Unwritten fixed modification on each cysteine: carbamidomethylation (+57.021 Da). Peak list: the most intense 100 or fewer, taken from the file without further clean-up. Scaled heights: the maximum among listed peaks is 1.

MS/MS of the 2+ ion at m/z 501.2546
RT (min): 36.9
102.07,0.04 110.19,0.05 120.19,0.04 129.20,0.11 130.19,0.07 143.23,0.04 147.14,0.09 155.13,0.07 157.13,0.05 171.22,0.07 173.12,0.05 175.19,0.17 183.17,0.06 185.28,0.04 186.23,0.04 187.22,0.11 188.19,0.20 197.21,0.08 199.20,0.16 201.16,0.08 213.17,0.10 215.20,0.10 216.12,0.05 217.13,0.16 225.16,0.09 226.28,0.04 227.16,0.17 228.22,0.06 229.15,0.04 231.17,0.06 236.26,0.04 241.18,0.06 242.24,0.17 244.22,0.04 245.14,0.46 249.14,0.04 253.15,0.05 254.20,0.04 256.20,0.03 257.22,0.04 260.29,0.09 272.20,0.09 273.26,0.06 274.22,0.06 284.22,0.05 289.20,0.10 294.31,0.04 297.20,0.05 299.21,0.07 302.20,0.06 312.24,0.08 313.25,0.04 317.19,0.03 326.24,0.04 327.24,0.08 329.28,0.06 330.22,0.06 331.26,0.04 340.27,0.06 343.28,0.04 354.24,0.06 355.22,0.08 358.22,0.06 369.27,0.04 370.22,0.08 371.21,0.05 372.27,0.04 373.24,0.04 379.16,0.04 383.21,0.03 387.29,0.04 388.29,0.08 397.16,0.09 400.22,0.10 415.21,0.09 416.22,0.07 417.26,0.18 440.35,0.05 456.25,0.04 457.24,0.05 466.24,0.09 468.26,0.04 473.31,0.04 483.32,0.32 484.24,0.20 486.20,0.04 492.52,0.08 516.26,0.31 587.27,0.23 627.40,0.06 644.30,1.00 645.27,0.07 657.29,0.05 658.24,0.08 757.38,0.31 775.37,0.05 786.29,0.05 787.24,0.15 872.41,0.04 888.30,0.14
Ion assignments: {"175.19": "y(1)", "289.20": "y(2)", "417.26": "y(3)", "516.26": "y(4)", "587.27": "y(5)", "644.30": "y(6)", "757.38": "y(7)", "872.41": "y(8)", "245.14": "b(2)", "358.22": "b(3)", "415.21": "b(4)", "486.20": "b(5)", "157.13": "y(1)-H2O", "272.20": "y(2)-NH3", "400.22": "y(3)-NH3", "227.16": "b(2)-H2O", "340.27": "b(3)-H2O", "397.16": "b(4)-H2O", "468.26": "b(5)-H2O", "102.07": "a(1)", "217.13": "a(2)", "492.52": "parent-H2O²⁺", "645.27": "y(6) M+1"}
Candidate: (ac)-SDLGAVQNR
How sure: probable
Modifications: acetylation on the N-terminus
Molecular formula: C40H68N14O16
Monoisotopic mass: 1000.4938 Da
Matched intensity: 42%
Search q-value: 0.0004
Precursor neutral mass: 1000.495 Da
Order not shown by the fragments: none

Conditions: Species sampled: Salmonella phage SPN3US. Experimental condition: material: cells; medium: M9CA medium with glucose. Protease: trypsin. Mass spectrometer: Orbitrap Fusion Lumos. The fragment scans are low resolution (about ±0.5 m/z).